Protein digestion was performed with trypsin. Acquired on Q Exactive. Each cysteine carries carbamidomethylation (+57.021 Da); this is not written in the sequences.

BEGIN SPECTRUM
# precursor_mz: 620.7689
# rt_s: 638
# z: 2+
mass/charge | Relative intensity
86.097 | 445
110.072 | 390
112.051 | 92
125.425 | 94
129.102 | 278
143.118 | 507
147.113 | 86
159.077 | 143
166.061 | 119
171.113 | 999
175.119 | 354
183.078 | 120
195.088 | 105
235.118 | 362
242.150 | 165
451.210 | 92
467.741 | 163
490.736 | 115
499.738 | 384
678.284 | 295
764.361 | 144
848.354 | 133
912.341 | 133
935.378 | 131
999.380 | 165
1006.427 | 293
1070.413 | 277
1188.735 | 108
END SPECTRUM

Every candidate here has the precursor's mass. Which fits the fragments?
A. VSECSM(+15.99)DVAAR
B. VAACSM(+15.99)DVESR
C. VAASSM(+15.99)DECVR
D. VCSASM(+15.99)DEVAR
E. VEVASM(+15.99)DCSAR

Final answer: C, VAASSM(+15.99)DECVR.

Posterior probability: 0.99
Explained peaks: 175.119 is y1 | 912.341 is y7 | 999.380 is y8 | 1070.413 is y9 | 171.113 is b2 | 242.150 is b3 | 678.284 is b7 | 848.354 is y7-CH4SO | 1006.427 is y9-CH4SO | 143.118 is a2 | 159.077 is internal-AS